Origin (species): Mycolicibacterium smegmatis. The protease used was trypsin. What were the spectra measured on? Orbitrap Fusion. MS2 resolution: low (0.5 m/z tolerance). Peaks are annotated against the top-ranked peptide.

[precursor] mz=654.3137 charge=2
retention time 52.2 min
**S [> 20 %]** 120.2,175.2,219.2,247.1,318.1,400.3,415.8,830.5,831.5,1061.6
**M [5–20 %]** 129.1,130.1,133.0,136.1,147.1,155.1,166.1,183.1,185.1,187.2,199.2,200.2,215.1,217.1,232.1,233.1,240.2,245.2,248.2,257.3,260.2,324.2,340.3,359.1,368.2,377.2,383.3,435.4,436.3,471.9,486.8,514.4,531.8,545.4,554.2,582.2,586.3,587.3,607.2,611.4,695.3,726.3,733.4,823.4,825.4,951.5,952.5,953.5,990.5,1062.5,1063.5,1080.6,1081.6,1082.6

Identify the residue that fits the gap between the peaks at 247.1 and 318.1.
For a gap of 71.0, the match is alanine (A), with residue mass 71.0.

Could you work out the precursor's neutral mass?
1306.613 Da, where the mass equals 2 times (m/z − 1.00728).

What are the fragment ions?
{"175.2": "y1 +R", "400.3": "y4 +PGA", "586.3": "y6 +GE", "733.4": "y7 +F", "830.5": "y8 +P", "415.8": "y8²⁺", "990.5": "y9 +C(cam)", "1061.6": "y10 +A", "247.1": "b2 +FV", "318.1": "b3 +A", "1062.5": "b10", "383.3": "y4-NH3", "486.8": "y9-H2O²⁺", "219.2": "a2", "587.3": "y6 isotope", "831.5": "y8 isotope", "1063.5": "b10 isotope"}

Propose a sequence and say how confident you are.
  FVAC(cam)PFGEPGAR: confident, 99%

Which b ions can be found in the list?
b2, b3 and b10.

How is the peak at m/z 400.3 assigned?
At m/z 400.3: y4, corresponding to the last 4 residues (PGAR), charge 1+.